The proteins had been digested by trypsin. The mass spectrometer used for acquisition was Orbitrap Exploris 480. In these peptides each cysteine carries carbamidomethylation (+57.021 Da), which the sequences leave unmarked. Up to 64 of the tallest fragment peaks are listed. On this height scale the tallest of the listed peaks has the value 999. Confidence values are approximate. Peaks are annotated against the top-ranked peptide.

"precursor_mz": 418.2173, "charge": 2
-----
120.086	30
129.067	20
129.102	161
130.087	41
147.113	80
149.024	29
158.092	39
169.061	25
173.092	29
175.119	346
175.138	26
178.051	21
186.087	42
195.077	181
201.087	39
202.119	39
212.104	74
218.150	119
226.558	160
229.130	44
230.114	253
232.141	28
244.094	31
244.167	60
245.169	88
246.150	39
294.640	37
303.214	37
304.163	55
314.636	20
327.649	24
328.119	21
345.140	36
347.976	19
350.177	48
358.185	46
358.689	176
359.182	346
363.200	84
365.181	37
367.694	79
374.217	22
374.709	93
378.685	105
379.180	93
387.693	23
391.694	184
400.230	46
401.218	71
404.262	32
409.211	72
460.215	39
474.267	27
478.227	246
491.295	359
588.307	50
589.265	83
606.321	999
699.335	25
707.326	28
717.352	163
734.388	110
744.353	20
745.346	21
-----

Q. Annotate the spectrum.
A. 147.113: y1 +K, 303.214: y2 +R, 404.262: y3 +T, 491.295: y4 +S, 246.150: y4++, 606.321: y5 +D, 367.694: y6++ +Q, 230.114: b2 +TQ, 345.140: b3 +D, 129.102: y1-H2O, 130.087: y1-NH3, 474.267: y4-NH3, 588.307: y5-H2O, 717.352: y6-NH3, 358.689: y6-H2O++, 359.182: y6-NH3++, 212.104: b2-H2O, 202.119: a2, 409.211: prec-H2O++, 244.094: internal-QD, 460.215: internal-DSTR

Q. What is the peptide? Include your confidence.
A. TQDSTRK, probability 0.99